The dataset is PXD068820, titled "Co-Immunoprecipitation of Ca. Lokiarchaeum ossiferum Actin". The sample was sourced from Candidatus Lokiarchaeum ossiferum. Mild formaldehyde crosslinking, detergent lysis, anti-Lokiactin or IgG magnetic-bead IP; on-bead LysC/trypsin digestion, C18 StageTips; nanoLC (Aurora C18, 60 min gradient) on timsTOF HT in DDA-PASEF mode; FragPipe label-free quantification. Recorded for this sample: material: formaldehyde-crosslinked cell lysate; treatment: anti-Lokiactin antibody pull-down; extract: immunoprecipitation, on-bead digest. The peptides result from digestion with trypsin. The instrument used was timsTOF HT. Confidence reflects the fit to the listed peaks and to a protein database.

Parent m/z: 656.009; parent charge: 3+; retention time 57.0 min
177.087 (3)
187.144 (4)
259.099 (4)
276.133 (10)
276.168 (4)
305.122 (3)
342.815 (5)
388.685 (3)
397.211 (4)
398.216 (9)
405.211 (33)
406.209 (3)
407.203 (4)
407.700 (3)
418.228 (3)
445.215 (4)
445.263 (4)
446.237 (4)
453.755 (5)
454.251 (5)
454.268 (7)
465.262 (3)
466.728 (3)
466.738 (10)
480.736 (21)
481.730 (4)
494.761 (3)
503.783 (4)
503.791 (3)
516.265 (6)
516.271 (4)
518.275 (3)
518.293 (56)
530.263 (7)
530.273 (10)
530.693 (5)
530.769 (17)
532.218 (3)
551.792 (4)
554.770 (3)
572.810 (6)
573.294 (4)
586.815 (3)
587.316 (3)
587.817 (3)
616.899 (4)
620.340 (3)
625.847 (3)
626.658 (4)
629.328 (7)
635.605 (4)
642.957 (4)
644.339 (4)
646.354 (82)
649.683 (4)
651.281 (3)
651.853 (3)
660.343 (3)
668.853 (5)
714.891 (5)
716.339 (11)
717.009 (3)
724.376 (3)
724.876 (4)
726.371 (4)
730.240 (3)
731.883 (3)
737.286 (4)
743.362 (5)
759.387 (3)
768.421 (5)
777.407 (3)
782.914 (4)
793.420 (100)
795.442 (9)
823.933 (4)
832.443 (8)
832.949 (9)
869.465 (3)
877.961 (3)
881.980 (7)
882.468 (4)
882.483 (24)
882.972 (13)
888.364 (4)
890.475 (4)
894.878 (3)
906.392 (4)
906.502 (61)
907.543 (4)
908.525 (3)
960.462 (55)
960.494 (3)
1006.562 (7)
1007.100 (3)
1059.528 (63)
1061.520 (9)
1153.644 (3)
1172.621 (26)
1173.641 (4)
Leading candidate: AMVEREPFVIFQLTER via the M+1 peak
Est. probability: 0.90
Molecular formula: C89H141N23O25S; Calculated mass: 1964.0190 Da; Intensity explained: 66%; From protein: DNA topoisomerase 6 subunit B (NEF87_001819, A0ABY6HPU1); Protein positions: 187-202; Species: Candidatus Lokiarchaeum
Peaks accounted for: 276.133 int(FQ), 397.211 y6(2+), 405.211 y3, 407.203 b7(2+), 453.755 y7(2+), 480.736 b8(2+), 518.293 y4, 530.273 b9(2+), 586.815 b10(2+), 587.316 b10(2+) iso1, 587.817 b10(2+) iso2, 629.328 y5-NH3, 646.354 y5, 649.683 precursor-H2O(3+), 660.343 b11(2+), 716.339 b6, 724.376 b12(2+), 724.876 b12(2+) iso1, 793.420 y6, 823.933 y13-NH3(2+), 832.443 y13(2+), 832.949 y13(2+) iso1, 881.980 y14(2+), 882.483 y14(2+) iso1, 906.502 y7, 960.462 b8, 1059.528 b9, 1172.621 b10